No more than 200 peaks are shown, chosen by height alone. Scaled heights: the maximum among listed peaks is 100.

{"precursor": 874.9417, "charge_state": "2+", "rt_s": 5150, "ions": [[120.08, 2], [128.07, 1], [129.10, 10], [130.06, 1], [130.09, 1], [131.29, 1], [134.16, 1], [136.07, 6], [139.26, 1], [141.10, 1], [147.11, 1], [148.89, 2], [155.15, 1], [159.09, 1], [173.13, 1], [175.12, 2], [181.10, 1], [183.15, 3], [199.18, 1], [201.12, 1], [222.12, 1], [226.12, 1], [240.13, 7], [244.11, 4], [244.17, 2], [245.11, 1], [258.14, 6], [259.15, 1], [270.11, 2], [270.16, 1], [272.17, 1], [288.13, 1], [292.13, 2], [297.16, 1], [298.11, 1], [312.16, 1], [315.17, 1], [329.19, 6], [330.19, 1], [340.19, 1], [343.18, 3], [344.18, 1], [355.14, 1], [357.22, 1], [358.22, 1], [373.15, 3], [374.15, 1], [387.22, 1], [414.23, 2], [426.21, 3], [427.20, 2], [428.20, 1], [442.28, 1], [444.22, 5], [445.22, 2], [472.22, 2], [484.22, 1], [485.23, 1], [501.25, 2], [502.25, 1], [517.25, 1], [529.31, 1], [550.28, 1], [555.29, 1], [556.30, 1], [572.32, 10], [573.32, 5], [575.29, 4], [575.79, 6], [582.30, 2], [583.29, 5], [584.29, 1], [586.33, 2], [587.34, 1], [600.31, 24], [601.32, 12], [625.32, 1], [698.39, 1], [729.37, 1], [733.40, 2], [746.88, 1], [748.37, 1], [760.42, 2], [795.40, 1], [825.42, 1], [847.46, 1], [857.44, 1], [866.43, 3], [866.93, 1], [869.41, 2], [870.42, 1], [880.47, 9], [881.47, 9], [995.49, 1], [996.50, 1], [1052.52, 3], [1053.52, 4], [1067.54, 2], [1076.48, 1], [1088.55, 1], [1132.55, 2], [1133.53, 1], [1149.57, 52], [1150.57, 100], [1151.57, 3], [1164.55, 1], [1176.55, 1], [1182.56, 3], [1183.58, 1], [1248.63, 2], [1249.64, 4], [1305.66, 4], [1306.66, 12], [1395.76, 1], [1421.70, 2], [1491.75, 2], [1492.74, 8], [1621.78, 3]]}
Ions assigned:
175.12 → y1
329.19 → y3
442.28 → y4
529.31 → y5
586.33 → y6
733.40 → y7
880.47 → y8
995.49 → y9
1052.52 → y10
1149.57 → y11
575.29 → y11++
1248.63 → y12
1305.66 → y13
1491.75 → y14
258.14 → b2
444.22 → b3
501.25 → b4
600.31 → b5
869.41 → b8
312.16 → y3-NH3
1132.55 → y11-NH3
240.13 → b2-H2O
426.21 → b3-H2O
484.22 → b4-NH3
582.30 → b5-H2O
583.29 → b5-NH3
572.32 → a5
866.43 → precursor-NH3++
173.13 → SL-CO internal
201.12 → SL internal
244.11 → WG internal
270.11 → PGD internal
292.13 → FGS internal
343.18 → WGV internal
373.15 → EWG internal
472.22 → EWGV internal
120.08 → Imm-F
159.09 → Imm-W
245.11 → WG internal iso1
259.15 → b2 iso1
330.19 → y3 iso1
344.18 → WGV internal iso1
445.22 → b3 iso1
502.25 → b4 iso1
573.32 → a5 iso1
584.29 → b5-NH3 iso1
587.34 → y6 iso1
601.32 → b5 iso1
866.93 → precursor-NH3++ iso1
870.42 → b8 iso1
881.47 → y8 iso1
1053.52 → y10 iso1
Peptide call: KEWGVPGDFFGSLPGR
Chance of being right: 99%
Modifications: none; Molecular formula: C82H117N21O22; Calculated mass: 1747.8682 Da; Mass error: +0.4 ppm; Matched intensity: 51%; Cleavages seen: 13 of 15; From protein: Peroxiredoxin Q, chloroplastic (KIW84_040684, A0A9D5AKE0); Location: 173-188; Measured neutral mass: 1747.869 Da

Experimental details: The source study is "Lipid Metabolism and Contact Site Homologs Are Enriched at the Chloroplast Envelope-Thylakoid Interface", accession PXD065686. Sample from Lathyrus oleraceus. Experimental condition: material: chloroplast membrane fraction; extract: sucrose gradient membrane fraction, in-gel tryptic digest. Enzyme used for proteolysis: trypsin. For these measurements the instrument was Orbitrap Eclipse.